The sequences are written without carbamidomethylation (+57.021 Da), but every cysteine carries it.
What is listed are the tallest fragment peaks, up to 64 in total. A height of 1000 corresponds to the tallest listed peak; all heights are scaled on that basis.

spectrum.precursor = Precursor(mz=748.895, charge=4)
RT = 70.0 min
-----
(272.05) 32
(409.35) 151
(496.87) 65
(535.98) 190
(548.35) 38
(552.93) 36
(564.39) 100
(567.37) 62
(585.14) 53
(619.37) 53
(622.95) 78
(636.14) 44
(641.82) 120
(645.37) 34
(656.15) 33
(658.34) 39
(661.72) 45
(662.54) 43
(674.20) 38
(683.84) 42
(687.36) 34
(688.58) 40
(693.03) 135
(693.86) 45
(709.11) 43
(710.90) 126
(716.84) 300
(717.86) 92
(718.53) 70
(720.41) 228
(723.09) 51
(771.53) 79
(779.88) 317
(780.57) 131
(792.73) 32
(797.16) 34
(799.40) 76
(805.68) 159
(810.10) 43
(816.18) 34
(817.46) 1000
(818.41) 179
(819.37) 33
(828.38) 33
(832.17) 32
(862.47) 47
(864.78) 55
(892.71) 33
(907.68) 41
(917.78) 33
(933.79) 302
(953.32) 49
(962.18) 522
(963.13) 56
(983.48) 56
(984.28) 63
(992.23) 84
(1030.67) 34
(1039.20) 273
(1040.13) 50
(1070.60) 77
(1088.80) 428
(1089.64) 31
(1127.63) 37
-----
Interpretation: MNHRDPLQPLLENPPLGPGVPTAFEPR
ID confidence: 99%
Chemical formula: C134H210N38O38S | Calculated mass: 2991.5389 Da | Intensity explained: 63% | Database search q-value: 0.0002 | Observed mass: 2991.551 Da
Ions assigned: [(272.05, "y2"), (409.35, "y7++"), (535.98, "y10++"), (548.35, "y4"), (564.39, "y11++"), (619.37, "y5"), (641.82, "b17+++"), (693.03, "b19+++"), (720.41, "y6"), (779.88, "b13++"), (799.40, "y7-H2O"), (817.46, "y7"), (818.41, "y7 isotope"), (933.79, "b16++"), (962.18, "b17++"), (992.23, "y19-H2O++ or b8"), (1039.20, "b19++"), (1070.60, "y10"), (1088.80, "b20++"), (1127.63, "y11")]

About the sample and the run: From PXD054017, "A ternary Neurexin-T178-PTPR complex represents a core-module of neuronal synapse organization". Species listed for the study: Mus musculus and Rattus norvegicus. Sample details: material: brain membrane fraction; treatment: affinity purification with anti-NRX1-3; method: Orbitrap Elite, CID top10. Digestion was done with trypsin. Note that fragmentation was by CID. Fragment tolerance: 0.5 m/z.